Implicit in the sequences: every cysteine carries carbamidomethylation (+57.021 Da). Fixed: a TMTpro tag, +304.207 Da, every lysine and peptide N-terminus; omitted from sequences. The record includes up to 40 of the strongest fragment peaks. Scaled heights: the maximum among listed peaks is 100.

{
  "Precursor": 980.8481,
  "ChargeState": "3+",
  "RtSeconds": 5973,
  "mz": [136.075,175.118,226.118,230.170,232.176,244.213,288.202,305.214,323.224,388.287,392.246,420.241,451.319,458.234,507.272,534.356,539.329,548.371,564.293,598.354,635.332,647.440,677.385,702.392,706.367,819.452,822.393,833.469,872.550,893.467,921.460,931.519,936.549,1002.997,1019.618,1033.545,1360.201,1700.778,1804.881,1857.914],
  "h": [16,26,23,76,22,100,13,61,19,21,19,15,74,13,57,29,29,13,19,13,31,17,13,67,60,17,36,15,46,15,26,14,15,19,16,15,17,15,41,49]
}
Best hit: SDWEVKEEMDFPQLM[+15.9949]K - 0.99
Modified residues: oxidation on M15
Calculated mass: 2939.5231 Da
Precursor mass error: -0.2 ppm
Explained intensity: 42%
Bonds covered: 9 of 15
From protein: Eukaryotic translation initiation factor 3 subunit D (Eif3d, O70194)
Taxon: Mus musculus
Order not fixed by the main ion series: W3-E4, E7-D10, P12-L14
Peak labels: 305.214 -> whole tag, 392.246 -> b1, 451.319 -> y1, 507.272 -> b2, 534.356 -> y2-CH4SO, 598.354 -> y2, 647.440 -> y3-CH4SO, 677.385 -> b6++, 822.393 -> b4, 872.550 -> y5-CH4SO, 893.467 -> a5, 921.460 -> b5, 936.549 -> y5, 1002.997 -> b11++, 1019.618 -> y6-CH4SO, 1857.914 -> b10

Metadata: organism=Mus musculus. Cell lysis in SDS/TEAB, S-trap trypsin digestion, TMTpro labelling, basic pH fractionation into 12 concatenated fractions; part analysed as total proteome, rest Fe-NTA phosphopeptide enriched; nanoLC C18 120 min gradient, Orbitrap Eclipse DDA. Sample details: material: chondrocytes; extract: total protein (unenriched); fraction: 02. Digestion: trypsin.